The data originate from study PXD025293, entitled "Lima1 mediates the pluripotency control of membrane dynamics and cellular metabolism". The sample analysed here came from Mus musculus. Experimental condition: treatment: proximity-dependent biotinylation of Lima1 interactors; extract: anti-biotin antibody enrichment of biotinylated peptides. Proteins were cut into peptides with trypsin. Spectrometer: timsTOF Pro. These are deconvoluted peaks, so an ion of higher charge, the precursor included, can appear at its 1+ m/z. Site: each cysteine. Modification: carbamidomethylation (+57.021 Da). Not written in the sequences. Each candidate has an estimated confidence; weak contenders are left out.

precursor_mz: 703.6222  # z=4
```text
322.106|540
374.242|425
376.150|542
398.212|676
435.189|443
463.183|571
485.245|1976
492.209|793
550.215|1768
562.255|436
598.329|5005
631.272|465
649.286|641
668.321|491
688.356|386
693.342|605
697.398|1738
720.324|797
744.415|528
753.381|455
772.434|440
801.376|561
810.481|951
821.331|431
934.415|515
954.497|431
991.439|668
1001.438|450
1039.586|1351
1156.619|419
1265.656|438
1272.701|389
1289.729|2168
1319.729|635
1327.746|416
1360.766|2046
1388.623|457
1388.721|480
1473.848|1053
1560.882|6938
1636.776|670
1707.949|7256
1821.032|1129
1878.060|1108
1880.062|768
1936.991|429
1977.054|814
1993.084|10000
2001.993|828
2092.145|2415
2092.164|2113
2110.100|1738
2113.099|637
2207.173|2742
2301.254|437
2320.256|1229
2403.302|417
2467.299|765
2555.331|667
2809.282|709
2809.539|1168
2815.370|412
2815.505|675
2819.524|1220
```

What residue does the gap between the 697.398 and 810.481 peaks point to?
It works out to 113.083, which fits leucine or isoleucine (L/I) (residue mass 113.084).

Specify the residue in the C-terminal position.
Lysine, K.

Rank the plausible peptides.
GISSM(ox)LDVN(deam)GLFSLAHITQLVLSHNK, 98%

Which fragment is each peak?
y18 (1993.084) | y15 (1707.949) | y14 (1560.882) | y5 (598.329) | y20 (2207.173) | y11 (1289.729) | y19 (2092.164) | y12 (1360.766) | y4 (485.245) | y6 (697.398) | y9 (1039.586) | y21 (2320.256) | y16 (1821.032) | y17 (1878.060) | y13 (1473.848) | y7 (810.481) | b19 (2001.993) | b7 (720.324) | b5 (492.209) | y22 (2467.299) | y3 (398.212) | b10 (991.439) | internal-SM(ox)LD (463.183) | b8-H2O (801.376) | internal-M(ox)LD (376.150) | internal-SSM(ox) (322.106) | b9 (934.415) | internal-ISSM(ox) (435.189) | y14-NH3²⁺ (772.434) | y22-CH4SO (2403.302) | y11-NH3 (1272.701)

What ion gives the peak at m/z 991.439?
m/z 991.439 is b10: the first 10 residues (GISSMLDVNG), charge 1+.

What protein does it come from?
Ras suppressor protein 1 (Rsu1, Q01730), residues 26 to 51.

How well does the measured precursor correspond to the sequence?
Taking 703.6232 as the calculated m/z, the error equals -1.4 ppm.